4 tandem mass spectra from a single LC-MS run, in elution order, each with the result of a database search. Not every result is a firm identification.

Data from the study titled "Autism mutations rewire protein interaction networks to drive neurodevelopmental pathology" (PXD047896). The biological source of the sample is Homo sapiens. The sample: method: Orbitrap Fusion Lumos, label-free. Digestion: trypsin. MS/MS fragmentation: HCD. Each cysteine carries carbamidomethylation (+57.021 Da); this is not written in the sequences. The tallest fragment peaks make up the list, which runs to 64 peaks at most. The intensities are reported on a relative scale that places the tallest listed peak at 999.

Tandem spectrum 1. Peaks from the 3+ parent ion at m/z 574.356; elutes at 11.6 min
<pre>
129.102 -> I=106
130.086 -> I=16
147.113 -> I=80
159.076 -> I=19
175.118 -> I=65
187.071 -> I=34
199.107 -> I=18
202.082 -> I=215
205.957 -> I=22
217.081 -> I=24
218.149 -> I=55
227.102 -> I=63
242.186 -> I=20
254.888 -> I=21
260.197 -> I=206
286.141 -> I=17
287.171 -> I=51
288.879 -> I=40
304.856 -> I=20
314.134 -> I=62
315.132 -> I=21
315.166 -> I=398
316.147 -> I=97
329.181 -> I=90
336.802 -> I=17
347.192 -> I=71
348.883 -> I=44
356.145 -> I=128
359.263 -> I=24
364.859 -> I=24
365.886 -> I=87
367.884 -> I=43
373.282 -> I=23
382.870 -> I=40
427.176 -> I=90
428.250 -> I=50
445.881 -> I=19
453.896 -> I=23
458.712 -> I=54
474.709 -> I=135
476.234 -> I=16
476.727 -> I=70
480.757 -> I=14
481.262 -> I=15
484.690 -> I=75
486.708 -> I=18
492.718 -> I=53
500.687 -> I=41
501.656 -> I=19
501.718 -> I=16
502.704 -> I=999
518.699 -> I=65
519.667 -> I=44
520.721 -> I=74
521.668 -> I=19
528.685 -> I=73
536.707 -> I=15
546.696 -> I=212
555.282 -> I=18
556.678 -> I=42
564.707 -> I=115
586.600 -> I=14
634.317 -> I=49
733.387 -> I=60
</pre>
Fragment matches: no assignments
Top hit: unknown

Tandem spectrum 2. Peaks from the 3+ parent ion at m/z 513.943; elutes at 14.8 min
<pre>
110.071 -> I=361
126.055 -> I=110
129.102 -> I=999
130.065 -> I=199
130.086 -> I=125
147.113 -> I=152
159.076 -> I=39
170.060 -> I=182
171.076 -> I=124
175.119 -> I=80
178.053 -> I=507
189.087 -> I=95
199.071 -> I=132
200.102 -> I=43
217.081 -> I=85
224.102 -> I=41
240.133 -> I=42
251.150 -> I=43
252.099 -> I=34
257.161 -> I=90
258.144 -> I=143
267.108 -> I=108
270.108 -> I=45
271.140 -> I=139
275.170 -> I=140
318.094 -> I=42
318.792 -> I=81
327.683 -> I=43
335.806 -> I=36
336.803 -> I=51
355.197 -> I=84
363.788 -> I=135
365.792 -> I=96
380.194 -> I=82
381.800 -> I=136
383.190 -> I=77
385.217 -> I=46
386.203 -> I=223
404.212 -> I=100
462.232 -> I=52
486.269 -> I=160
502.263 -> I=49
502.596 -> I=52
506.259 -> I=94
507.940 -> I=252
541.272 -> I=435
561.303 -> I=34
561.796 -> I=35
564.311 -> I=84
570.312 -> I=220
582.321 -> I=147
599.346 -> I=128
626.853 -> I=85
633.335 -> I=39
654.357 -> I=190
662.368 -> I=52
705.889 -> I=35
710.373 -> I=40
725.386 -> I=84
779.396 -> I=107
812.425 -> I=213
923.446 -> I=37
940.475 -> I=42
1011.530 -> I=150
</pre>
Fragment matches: {"y1 +K": 147.113, "y2 +Q": 275.170, "y3 +E": 404.212, "y4 +H": 541.272, "y4++": 271.140, "y5 +L": 654.357, "y5++": 327.683, "y6 +A": 725.386, "y7 +S": 812.425, "y8 +Q": 940.475, "y9 +A": 1011.530, "y9++": 506.259, "y10++ +K": 570.312, "y11++ +L": 626.853, "y12++ +A": 662.368, "y13++ +S": 705.889, "b2 +ES": 217.081, "y1-H2O": 129.102, "y1-NH3": 130.086, "y2-H2O": 257.161, "y2-NH3": 258.144, "y3-H2O": 386.203, "y8-NH3": 923.446, "y8-NH3++": 462.232, "y10-H2O++": 561.303, "y10-NH3++": 561.796, "b2-H2O": 199.071, "b3-H2O": 270.108, "b4-H2O": 383.190, "b6-H2O": 582.321, "a2": 189.087, "precursor-H2O+++": 507.940, "SA internal": 159.076, "AQ internal": 200.102, "LH internal": 251.150, "HE internal": 267.108, "LHE internal": 380.194, "immonium H": 110.071}
Top hit: ESALKAQSALHEQK
Match confidence: 99%
PTMs: none | Theoretical neutral mass: 1538.8053 Da | Bonds covered: 13 of 13

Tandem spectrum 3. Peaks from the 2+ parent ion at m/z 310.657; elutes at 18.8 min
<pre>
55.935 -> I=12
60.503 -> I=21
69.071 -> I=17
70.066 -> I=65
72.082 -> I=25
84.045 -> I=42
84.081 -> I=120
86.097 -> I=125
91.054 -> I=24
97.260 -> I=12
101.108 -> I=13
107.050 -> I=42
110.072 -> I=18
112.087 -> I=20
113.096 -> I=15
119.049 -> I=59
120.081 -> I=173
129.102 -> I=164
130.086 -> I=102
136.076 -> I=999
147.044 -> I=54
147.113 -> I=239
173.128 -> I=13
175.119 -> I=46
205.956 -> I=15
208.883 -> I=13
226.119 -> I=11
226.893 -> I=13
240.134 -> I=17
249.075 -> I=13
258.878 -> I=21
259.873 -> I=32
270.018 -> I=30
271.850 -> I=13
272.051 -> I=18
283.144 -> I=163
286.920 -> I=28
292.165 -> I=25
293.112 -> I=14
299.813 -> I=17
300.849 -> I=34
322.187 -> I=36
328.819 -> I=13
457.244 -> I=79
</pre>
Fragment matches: no assignments
Top hit: none found

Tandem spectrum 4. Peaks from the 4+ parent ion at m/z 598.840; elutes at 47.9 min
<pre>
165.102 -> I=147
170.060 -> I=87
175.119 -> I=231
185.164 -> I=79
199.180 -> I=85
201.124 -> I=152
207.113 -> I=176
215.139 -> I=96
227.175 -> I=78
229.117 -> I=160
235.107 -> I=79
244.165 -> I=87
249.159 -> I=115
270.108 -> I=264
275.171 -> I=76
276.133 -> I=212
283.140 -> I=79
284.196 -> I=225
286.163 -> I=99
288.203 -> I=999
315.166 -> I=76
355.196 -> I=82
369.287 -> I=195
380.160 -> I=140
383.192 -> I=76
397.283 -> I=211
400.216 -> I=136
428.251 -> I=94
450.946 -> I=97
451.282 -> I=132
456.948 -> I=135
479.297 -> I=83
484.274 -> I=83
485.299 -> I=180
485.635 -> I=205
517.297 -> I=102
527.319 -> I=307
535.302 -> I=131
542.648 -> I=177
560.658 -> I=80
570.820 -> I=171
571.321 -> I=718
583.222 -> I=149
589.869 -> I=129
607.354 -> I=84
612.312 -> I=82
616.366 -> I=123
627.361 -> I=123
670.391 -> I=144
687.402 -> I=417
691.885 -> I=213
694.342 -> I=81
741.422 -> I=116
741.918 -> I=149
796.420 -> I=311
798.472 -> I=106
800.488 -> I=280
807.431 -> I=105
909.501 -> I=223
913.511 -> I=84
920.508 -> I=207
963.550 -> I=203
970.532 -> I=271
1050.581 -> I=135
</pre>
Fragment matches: no assignments
Top hit: unknown
Several fragments fit a peptide of similar m/z: FSYLAVIEGAK/2 at m/z 599.33, with b2 235.107, y3 275.171, y5 517.297, y6 616.366, y7 687.402, y8 800.488, y9 963.550, y10 1050.581